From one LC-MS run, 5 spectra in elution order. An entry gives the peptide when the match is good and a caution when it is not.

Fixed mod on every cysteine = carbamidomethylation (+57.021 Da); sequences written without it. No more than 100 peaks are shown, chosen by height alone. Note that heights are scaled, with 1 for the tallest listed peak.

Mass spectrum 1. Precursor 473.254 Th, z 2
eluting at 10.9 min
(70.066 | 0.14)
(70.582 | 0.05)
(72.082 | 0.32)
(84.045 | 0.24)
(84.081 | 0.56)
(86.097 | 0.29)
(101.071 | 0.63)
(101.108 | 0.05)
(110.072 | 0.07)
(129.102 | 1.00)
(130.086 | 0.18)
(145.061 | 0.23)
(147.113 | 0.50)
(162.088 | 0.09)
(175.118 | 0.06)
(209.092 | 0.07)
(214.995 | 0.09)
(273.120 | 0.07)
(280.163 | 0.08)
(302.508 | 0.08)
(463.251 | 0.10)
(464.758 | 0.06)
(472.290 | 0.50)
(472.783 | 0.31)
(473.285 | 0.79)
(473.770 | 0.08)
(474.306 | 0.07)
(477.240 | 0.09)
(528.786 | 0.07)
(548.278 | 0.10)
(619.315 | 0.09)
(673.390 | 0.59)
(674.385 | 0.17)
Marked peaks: 147.113 y1, 463.251 y4, 673.390 y6, 145.061 b2, 273.120 b3, 129.102 y1-H2O, 130.086 y1-NH3, 70.066 imm(P), 84.045 imm(Q-NH3), 84.081 imm(K-NH3), 86.097 imm(L/I), 101.071 imm(Q), 101.108 imm(K)
Ranking:
* SGQPLTQSK (more likely than not, 75%)

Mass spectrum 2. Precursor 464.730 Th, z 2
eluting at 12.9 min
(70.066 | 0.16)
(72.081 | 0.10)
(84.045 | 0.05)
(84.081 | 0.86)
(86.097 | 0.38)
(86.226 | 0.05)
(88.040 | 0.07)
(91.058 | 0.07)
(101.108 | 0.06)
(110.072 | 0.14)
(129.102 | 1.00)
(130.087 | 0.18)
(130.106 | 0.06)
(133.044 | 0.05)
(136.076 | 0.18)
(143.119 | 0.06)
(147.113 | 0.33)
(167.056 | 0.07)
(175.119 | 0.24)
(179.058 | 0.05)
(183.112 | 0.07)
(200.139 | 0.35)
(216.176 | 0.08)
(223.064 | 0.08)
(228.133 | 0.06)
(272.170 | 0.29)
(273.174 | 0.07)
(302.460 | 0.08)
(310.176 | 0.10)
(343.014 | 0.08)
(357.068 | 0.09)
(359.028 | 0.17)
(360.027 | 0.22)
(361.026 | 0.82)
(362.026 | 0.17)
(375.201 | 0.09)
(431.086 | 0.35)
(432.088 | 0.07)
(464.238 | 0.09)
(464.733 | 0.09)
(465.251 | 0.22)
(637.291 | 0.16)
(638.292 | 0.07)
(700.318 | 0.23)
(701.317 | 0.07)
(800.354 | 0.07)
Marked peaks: 147.113 y1, 375.201 y4, 637.291 y6, 800.354 y7, 129.102 y1-H2O, 130.087 y1-NH3, 101.108 a1, 464.733 prec++, 84.081 imm(K-NH3), 88.040 imm(D), 136.076 imm(Y), 130.106 y1-H2O 13C, 638.292 y6 13C
Ranking:
* KYFDNGGK (highly likely, 85%)
Elemental formula: C42H61N11O13 | Calculated mass: 927.4450 Da | Source protein: NADP-dependent oxidoreductase domain-containing protein (100116032, A0A7M7G397) | Organism: Nasonia vitripennis

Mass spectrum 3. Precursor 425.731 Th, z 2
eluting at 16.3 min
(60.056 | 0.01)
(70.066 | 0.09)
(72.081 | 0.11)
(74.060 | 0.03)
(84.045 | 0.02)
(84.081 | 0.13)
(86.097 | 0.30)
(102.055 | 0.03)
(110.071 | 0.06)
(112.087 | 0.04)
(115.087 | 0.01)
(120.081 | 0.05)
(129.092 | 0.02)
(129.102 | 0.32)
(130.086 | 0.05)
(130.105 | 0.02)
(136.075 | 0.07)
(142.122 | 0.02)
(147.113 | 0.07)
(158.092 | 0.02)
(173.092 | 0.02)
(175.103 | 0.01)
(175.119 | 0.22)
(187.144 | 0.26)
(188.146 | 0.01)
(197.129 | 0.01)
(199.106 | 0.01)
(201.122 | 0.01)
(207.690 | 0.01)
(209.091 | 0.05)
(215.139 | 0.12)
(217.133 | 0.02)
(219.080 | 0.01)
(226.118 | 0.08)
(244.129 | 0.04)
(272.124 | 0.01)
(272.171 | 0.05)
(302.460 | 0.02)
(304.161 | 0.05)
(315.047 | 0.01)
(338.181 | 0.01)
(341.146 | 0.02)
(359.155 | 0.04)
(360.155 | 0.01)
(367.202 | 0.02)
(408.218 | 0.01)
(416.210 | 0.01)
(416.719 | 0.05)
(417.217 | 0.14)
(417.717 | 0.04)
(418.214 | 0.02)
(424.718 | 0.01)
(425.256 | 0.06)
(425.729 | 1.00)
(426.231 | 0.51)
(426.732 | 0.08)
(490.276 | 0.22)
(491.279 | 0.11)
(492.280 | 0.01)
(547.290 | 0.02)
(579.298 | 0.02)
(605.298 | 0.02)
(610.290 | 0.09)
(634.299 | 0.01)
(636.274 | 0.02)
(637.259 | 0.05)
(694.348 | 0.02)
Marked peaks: 175.119 y1, 304.161 y2, 694.348 y6, 490.276 b4, 158.092 y1-NH3, 416.719 prec-H2O++, 417.217 prec-NH3++, 425.729 prec++, 72.081 imm(V), 84.045 imm(E-H2O), 102.055 imm(E), 112.087 imm(R-NH3), 120.081 imm(F), 417.717 prec-NH3++ 13C, 426.231 prec++ 13C, 426.732 prec++ 13C2, 491.279 b4 13C, 492.280 b4 13C2
Ranking:
* RSFVGER (about even, 45%)
* RFSVGER (less likely, 10%)
More than one peptide fits the precursor and some of the fragments.

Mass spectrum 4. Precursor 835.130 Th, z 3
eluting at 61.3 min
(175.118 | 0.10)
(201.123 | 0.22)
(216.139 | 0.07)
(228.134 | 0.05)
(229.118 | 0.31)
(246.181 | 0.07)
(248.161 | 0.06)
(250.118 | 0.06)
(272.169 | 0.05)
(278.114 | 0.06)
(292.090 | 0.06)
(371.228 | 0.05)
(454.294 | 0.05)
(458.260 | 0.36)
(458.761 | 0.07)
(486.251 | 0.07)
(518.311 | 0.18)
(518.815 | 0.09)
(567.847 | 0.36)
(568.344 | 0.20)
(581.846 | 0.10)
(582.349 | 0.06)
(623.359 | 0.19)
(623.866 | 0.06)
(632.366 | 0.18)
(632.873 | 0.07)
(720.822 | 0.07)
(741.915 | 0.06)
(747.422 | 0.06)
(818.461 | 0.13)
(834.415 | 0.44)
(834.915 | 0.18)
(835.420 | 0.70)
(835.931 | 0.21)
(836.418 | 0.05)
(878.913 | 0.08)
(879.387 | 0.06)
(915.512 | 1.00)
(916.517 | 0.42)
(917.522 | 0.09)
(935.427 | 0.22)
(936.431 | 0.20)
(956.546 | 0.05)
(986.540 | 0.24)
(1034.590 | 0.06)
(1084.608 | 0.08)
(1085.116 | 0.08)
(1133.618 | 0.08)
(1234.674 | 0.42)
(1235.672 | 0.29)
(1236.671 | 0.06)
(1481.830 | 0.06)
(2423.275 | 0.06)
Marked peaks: none made
Ranking: no peptide assigned

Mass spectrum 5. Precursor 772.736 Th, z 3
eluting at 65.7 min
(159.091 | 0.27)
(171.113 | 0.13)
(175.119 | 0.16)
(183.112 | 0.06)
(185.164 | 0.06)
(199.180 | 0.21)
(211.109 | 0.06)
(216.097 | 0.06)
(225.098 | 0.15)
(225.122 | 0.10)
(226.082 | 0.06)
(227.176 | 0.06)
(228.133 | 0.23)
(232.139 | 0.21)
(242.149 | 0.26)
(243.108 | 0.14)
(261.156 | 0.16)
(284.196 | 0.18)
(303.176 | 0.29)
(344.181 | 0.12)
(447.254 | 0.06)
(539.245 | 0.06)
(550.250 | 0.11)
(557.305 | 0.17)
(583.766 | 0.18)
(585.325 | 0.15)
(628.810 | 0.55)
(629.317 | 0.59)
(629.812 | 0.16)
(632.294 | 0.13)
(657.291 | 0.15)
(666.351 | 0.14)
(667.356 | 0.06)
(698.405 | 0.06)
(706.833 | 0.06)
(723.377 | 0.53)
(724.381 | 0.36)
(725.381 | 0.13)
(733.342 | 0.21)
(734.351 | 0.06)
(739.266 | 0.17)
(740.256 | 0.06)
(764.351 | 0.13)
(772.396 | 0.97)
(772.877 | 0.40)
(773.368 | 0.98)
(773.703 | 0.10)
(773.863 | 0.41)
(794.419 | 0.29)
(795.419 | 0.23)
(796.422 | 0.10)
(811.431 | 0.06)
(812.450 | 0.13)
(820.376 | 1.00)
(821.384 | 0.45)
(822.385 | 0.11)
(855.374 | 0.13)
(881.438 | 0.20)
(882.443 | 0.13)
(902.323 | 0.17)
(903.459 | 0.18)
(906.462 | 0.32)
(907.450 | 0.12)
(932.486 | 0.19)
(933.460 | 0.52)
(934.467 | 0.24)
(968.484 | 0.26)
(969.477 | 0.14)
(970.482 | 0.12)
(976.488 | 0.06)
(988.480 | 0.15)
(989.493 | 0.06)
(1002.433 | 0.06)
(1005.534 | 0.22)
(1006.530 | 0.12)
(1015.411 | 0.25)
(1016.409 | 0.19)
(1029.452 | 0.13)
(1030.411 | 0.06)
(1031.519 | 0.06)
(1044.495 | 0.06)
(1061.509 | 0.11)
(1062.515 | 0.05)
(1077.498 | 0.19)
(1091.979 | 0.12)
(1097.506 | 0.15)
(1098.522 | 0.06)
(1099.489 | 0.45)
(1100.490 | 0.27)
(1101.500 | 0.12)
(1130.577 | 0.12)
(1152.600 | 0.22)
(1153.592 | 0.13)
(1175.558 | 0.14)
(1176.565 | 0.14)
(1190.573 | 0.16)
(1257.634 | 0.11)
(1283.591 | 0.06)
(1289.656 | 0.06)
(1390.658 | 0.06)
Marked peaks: none made
Ranking: not identified

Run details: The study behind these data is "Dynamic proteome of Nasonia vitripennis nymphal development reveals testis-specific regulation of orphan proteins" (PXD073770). Origin (species): Nasonia vitripennis. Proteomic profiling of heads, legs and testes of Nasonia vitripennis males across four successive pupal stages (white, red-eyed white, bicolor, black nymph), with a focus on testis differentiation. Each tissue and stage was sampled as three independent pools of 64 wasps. Proteins were subjected to digestion with trypsin. MS instrument: Q Exactive HF.